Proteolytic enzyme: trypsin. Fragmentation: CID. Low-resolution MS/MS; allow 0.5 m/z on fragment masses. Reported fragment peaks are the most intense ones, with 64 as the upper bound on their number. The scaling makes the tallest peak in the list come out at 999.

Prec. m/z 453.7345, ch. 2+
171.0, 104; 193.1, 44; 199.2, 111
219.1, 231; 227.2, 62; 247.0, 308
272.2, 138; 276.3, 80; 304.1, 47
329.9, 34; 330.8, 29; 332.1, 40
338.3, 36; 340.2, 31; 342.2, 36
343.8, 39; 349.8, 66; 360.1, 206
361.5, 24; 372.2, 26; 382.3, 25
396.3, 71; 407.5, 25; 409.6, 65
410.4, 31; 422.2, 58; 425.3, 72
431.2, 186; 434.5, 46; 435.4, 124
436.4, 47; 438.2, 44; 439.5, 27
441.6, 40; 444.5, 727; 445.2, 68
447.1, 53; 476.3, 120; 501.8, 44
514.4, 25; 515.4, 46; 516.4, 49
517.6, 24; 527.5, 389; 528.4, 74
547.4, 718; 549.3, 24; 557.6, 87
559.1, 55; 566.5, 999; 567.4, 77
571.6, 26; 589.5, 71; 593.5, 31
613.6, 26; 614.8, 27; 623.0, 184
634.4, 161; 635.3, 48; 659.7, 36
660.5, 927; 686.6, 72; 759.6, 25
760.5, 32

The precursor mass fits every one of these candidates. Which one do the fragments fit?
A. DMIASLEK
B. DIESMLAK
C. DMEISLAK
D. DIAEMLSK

Answer A: DMIASLEK.

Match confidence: very strong
Peak identities: 660.5 [y6] | 444.5 [parent-18^2] | 547.4 [y5] | 247.0 [b2] | 219.1 [a2] | 360.1 [b3] | 431.2 [b4] | 476.3 [y4] | 276.3 [y2] | 342.2 [b3-18]